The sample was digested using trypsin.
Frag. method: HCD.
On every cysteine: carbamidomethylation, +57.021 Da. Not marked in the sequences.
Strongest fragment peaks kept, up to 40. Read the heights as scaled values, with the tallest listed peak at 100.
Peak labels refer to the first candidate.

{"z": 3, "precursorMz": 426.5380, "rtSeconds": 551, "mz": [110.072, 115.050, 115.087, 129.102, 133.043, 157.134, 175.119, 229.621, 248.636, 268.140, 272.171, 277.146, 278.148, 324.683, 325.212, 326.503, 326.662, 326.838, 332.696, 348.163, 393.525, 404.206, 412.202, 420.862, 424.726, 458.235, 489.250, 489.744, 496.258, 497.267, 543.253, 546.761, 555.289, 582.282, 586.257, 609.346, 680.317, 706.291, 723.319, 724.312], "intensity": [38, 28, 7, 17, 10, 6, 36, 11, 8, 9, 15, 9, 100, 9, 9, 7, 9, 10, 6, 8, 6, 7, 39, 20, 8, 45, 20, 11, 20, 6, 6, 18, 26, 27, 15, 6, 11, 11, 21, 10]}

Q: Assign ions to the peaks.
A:
* 110.072 = imm. H
* 115.050 = b1
* 175.119 = y1
* 229.621 = y4(2+)
* 278.148 = y5(2+)
* 326.503 = y8(3+)
* 420.862 = precursor-NH3(3+)
* 424.726 = y7(2+)
* 458.235 = y4
* 489.250 = y8(2+)
* 546.761 = y9(2+)
* 555.289 = y5
* 582.282 = y10(2+)
* 586.257 = b5
* 706.291 = b6-NH3
* 723.319 = b6

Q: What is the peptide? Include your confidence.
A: {"(+43.01)-AADERHPPADR": 0.99}